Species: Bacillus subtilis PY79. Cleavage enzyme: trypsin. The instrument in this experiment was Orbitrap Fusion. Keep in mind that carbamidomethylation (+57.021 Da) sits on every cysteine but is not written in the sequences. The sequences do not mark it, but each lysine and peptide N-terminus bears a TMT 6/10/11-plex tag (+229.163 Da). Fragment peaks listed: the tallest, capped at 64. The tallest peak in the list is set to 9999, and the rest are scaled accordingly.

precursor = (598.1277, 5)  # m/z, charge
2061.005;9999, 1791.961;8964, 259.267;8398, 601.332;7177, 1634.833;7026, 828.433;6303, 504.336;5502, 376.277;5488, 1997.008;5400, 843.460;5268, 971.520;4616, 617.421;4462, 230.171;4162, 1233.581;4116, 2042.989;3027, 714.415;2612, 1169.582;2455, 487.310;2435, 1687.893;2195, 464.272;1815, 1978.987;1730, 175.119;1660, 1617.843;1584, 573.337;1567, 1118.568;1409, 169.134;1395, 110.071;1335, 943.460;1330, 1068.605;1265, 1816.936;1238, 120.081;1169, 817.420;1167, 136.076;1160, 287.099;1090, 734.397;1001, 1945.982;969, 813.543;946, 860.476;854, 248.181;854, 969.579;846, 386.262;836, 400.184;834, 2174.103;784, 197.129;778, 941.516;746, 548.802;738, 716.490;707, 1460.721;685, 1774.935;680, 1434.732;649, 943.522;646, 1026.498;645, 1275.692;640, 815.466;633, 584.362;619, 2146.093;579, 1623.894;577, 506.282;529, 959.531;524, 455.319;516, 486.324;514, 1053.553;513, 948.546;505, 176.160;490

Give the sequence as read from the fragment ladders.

The precursor ion at m/z 598.1277 carries charge 5+, so its neutral mass is 2985.602 Da.

y series | from C-terminus | start H2O + H+ (19.018):
y1 376.277: +357.259 = K(+229.16)
y2 504.336: +128.059 = Q
y3 617.421: +113.085 = L/I
y4 716.490: +99.069 = V
y5 813.543: +97.053 = P
Whole peptide (MH+) minus the last y ion: 2173.07 = a stretch of undetermined residues

Take a proton (1.007) as the start and read the b series from the N-terminus:
b2 464.272: +463.265 = tentatively A + Y, or F + S, or H + P, after taking off the terminal +229.16, order unknown
b3 601.332: +137.060 = H
b4 714.415: +113.083 = L/I
b5 843.460: +129.045 = E
b6 971.520: +128.060 = Q
b8 1233.581: +262.061 = tentatively D + M(+15.99), or M + M, order unknown
b10 1687.893: +454.312 = tentatively K(+229.16) + P, order unknown
b11 1816.936: +129.043 = E
b12 1945.982: +129.046 = E
b13 2061.005: +115.023 = D
b14 2174.103: +113.098 = L/I

Combined: [463.265 Da]HLEQ[262.061 Da][454.312 Da]EEDLPVLQK. These steps give only the mass of each gap. L is written for L/I.

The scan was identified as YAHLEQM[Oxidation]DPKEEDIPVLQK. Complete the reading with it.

463.265 Da is [TMT6plex]-YA, whose residues add up to 463.263.
262.061 Da is M[Oxidation]D, whose residues add up to 262.062.
454.312 Da is PK[TMT6plex], whose residues add up to 454.311.
Calculated mass 2985.609 Da; observed 2985.602 Da.

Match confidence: very high
Peaks accounted for:
110.071 → imm H
136.076 → imm Y
169.134 → internal-PV-CO
197.129 → internal-PV
230.171 → cleaved tag
376.277 → y1
455.319 → internal-PK
464.272 → b2
486.324 → y2-H2O
487.310 → y2-NH3
504.336 → y2
573.337 → a3
584.362 → internal-PKE
601.332 → b3
617.421 → y3
714.415 → b4
716.490 → y4
813.543 → y5
815.466 → a5
828.433 → b17+++
843.460 → b5
941.516 → internal-PKEEDI
943.522 → a6
971.520 → b6
1169.582 → b8-CH4SO
1233.581 → b8
1623.894 → b10-CH4SO
1687.893 → b10
1816.936 → b11
1945.982 → b12
1997.008 → b13-CH4SO
2042.989 → b13-H2O
2061.005 → b13
2146.093 → a14
2174.103 → b14